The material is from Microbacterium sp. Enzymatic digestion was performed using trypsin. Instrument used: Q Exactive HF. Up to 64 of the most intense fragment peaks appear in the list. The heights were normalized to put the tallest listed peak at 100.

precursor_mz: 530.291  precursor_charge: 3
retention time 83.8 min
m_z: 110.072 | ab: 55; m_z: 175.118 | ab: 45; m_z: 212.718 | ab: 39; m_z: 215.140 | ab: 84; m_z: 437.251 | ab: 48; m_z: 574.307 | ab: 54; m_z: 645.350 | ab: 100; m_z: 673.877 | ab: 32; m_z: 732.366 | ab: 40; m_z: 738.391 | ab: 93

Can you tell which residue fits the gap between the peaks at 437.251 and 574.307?
The gap is 137.056, which matches histidine (H), residue mass 137.059.

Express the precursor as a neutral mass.
1587.851 Da, where the mass equals 3 times (m/z − 1.00728).

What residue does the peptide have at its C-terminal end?
R = arginine.

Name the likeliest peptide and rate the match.
IEAFRDIVAHYVR - 99%

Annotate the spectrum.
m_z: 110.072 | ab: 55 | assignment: Imm-H; m_z: 175.118 | ab: 45 | assignment: y1; m_z: 212.718 | ab: 39 | assignment: ?; m_z: 215.140 | ab: 84 | assignment: a2; m_z: 437.251 | ab: 48 | assignment: y3; m_z: 574.307 | ab: 54 | assignment: y4; m_z: 645.350 | ab: 100 | assignment: y5; m_z: 673.877 | ab: 32 | assignment: y11++; m_z: 732.366 | ab: 40 | assignment: b6; m_z: 738.391 | ab: 93 | assignment: y12++

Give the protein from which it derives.
ATP-dependent RNA helicase DeaD (deaD, A0AAD4A0C5, Microbacterium maritypicum), residues 408 to 420; it is shared, with other genes numbering 1.

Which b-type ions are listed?
b6.

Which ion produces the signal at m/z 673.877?
m/z 673.877: y11++, the last 11 residues (AFRDIVAHYVR), charge 2+.